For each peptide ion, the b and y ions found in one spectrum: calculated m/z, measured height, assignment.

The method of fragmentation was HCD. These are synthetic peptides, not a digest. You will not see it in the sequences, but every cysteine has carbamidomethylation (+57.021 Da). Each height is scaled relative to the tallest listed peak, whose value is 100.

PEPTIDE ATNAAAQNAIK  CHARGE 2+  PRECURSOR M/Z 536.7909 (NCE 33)
147.113 <21> "y(1)"
173.092 <20> "b(2)"
260.197 <10> "y(2)"
287.135 <31> "b(3)"
287.171 <1> "y(5)²⁺"
331.234 <9> "y(3)"
358.172 <18> "b(4)"
429.209 <4> "b(5)"
445.277 <23> "y(4)"
500.246 <2> "b(6)"
573.336 <24> "y(5)"
644.373 <84> "y(6)"
715.410 <100> "y(7)"
786.447 <50> "y(8)"
813.385 <2> "b(9)"
900.490 <39> "y(9)"

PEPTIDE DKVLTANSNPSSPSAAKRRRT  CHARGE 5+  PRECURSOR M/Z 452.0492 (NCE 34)
244.129 <16> "b(2)"
276.167 <2> "y(2)"
279.168 <2> "b(5)²⁺"
343.198 <19> "b(3)"
348.212 <24> "y(9)³⁺"
371.708 <2> "b(7)²⁺"
377.223 <10> "y(10)³⁺"
406.234 <15> "y(11)³⁺"
415.224 <4> "b(8)²⁺"
429.773 <3> "y(7)²⁺"
438.585 <100> "y(12)³⁺"
456.282 <18> "b(4)"
473.289 <4> "y(8)²⁺"
476.599 <2> "y(13)³⁺"
521.815 <27> "y(9)²⁺"
557.329 <12> "b(5)"
565.331 <23> "y(10)²⁺"
608.847 <34> "y(11)²⁺"
628.366 <9> "b(6)"
657.373 <25> "y(12)²⁺"
714.395 <2> "y(13)²⁺"
742.409 <4> "b(7)"
829.441 <2> "b(8)"

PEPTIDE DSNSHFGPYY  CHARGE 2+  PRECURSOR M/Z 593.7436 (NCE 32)
182.081 <100> "y(1)"
203.066 <8> "b(2)"
345.145 <13> "y(2)"
373.149 <3> "b(7)²⁺"
421.675 <10> "b(8)²⁺"
442.197 <8> "y(3)"
499.219 <3> "y(4)"
541.200 <20> "b(5)"
646.287 <2> "y(5)"
688.269 <21> "b(6)"
745.290 <55> "b(7)"
783.346 <3> "y(6)"
842.343 <6> "b(8)"
870.378 <4> "y(7)"
984.421 <6> "y(8)"
1005.406 <21> "b(9)"

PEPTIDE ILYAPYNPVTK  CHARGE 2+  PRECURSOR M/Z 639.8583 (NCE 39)
147.113 <7> "y(1)"
227.175 <74> "b(2)"
248.160 <37> "y(2)"
347.229 <5> "y(3)"
390.239 <11> "b(3)"
409.724 <18> "y(7)²⁺"
444.282 <100> "y(4)"
461.276 <2> "b(4)"
558.329 <25> "b(5)"
721.392 <13> "b(6)"
818.441 <40> "y(7)"
889.478 <12> "y(8)"
1052.541 <5> "y(9)"

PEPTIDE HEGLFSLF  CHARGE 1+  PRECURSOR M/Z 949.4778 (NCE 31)
267.109 <100> "b(2)"
279.170 <8> "y(2)"
324.130 <42> "b(3)"
437.214 <73> "b(4)"
584.283 <49> "b(5)"
671.315 <29> "b(6)"
784.399 <24> "b(7)"

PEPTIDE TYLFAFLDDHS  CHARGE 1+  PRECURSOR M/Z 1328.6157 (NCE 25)
243.109 <27> "y(2)"
265.118 <10> "b(2)"
358.136 <25> "y(3)"
378.202 <25> "b(3)"
473.163 <57> "y(4)"
525.271 <15> "b(4)"
586.247 <82> "y(5)"
596.308 <39> "b(5)"
733.315 <88> "y(6)"
743.376 <45> "b(6)"
804.352 <62> "y(7)"
856.460 <19> "b(7)"
951.421 <48> "y(8)"
971.487 <19> "b(8)"
1064.505 <35> "y(9)"
1086.514 <33> "b(9)"
1223.573 <100> "b(10)"
1227.568 <4> "y(10)"

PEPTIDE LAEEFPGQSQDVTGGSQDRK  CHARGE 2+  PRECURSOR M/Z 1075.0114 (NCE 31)
185.128 <13> "b(2)"
303.214 <26> "y(2)"
314.171 <13> "b(3)"
418.241 <2> "y(3)"
443.214 <26> "b(4)"
546.299 <4> "y(4)"
590.282 <15> "b(5)"
633.331 <4> "y(5)"
690.353 <7> "y(6)"
747.374 <20> "y(7)"
780.374 <100> "y(15)²⁺"
848.422 <26> "y(8)"
853.908 <35> "y(16)²⁺"
872.415 <4> "b(8)"
918.430 <7> "y(17)²⁺"
947.490 <22> "y(9)"
982.951 <7> "y(18)²⁺"
1018.469 <4> "y(19)²⁺"
1062.517 <11> "y(10)"
1190.576 <7> "y(11)"
1277.608 <20> "y(12)"
1405.667 <4> "y(13)"
1462.688 <7> "y(14)"
1559.741 <39> "y(15)"

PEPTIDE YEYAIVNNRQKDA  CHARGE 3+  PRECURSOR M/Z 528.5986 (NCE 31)
205.082 <2> "y(2)"
293.113 <50> "b(2)"
333.177 <3> "y(3)"
423.215 <4> "y(7)²⁺"
456.177 <4> "b(3)"
461.235 <2> "y(4)"
472.749 <19> "y(8)²⁺"
527.214 <2> "b(4)"
529.291 <49> "y(9)²⁺"
564.810 <38> "y(10)²⁺"
617.337 <2> "y(5)"
646.341 <100> "y(11)²⁺"
710.863 <23> "y(12)²⁺"
731.379 <5> "y(6)"
845.422 <19> "y(7)"
944.491 <19> "y(8)"
1057.575 <6> "y(9)"
1128.612 <2> "y(10)"

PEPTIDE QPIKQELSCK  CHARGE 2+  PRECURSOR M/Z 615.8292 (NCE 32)
147.113 <98> "y(1)"
226.119 <8> "b(2)"
307.143 <100> "y(2)"
339.203 <15> "b(3)"
394.175 <88> "y(3)"
446.731 <38> "y(7)²⁺"
467.298 <6> "b(4)"
503.273 <13> "y(8)²⁺"
507.260 <47> "y(4)"
542.776 <13> "b(9)²⁺"
551.800 <17> "y(9)²⁺"
636.302 <59> "y(5)"
764.361 <59> "y(6)"
892.456 <42> "y(7)"
1005.540 <37> "y(8)"
1084.546 <19> "b(9)"

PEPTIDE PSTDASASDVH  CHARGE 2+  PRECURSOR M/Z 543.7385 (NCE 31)
156.077 <100> "y(1)"
185.092 <24> "b(2)"
255.145 <33> "y(2)"
286.140 <5> "b(3)"
401.167 <19> "b(4)"
457.204 <7> "y(4)"
472.204 <10> "b(5)"
528.241 <14> "y(5)"
559.236 <4> "b(6)"
615.273 <25> "y(6)"
686.310 <21> "y(7)"
801.337 <20> "y(8)"
832.332 <12> "b(9)"
902.385 <30> "y(9)"
989.417 <39> "y(10)"

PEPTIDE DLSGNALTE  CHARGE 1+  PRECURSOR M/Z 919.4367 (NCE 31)
148.060 <7> "y(1)"
229.118 <12> "b(2)"
249.108 <16> "y(2)"
316.150 <11> "b(3)"
362.192 <9> "y(3)"
487.215 <16> "b(5)"
558.252 <100> "b(6)"
671.336 <17> "b(7)"

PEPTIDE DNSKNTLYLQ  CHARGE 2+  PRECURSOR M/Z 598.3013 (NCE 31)
147.076 <100> "y(1)"
230.077 <6> "b(2)"
260.160 <56> "y(2)"
317.109 <2> "b(3)"
423.224 <6> "y(3)"
445.204 <3> "b(4)"
468.725 <1> "b(8)²⁺"
559.247 <4> "b(5)"
660.295 <8> "b(6)"
773.379 <19> "b(7)"
936.442 <17> "b(8)"
966.525 <3> "y(8)"
1049.526 <7> "b(9)"